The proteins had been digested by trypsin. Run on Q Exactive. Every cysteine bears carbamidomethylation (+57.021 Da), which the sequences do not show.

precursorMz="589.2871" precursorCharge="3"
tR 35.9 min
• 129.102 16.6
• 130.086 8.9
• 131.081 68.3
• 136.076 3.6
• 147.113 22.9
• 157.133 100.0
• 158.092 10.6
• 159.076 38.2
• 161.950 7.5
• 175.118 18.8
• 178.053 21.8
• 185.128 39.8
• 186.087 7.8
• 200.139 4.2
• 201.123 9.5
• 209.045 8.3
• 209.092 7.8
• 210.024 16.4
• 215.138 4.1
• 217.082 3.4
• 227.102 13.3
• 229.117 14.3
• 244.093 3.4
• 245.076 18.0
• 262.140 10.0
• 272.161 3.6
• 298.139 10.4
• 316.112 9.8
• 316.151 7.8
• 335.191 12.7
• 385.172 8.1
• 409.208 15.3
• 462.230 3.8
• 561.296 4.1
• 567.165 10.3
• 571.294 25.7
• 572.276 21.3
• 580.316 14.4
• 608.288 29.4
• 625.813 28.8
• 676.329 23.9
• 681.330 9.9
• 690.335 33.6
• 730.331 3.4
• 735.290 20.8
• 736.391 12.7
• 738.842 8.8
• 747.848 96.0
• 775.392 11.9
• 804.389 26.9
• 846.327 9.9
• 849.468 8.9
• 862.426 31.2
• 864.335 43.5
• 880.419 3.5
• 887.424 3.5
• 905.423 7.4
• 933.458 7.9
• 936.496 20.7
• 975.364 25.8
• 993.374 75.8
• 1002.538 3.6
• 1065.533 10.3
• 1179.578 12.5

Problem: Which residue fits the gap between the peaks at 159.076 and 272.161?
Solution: The gap amounts to 113.085; the matching residue is leucine or isoleucine (L/I) at residue mass 113.084.

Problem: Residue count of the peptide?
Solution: 17 residues long.

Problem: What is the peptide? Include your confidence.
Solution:
1. SAIDEANESLKGTDSTK 99%

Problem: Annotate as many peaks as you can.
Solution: 747.848 -> y14++ | 131.081 -> a2+ | 159.076 -> b2+ | 690.335 -> y13++ | 608.288 -> y6+ | 625.813 -> y12++ | 804.389 -> y15++ | 147.113 -> y1+ | 936.496 -> y9+ | 129.102 -> y1-H2O+ | 335.191 -> y3+ | 1179.578 -> y11+ | 1065.533 -> y10+ | 681.330 -> y13-H2O++ | 316.112 -> internal DEA | 130.086 -> y1-NH3+ | 849.468 -> y8+ | 738.842 -> y14-H2O++ | 272.161 -> b3+

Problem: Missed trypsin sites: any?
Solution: Count: 1. Location: after K11.

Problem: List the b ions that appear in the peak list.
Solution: b2 and b3.

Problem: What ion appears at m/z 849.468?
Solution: Peak at m/z 849.468, assigned y8+: the last 8 residues (LKGTDSTK), charge 1+.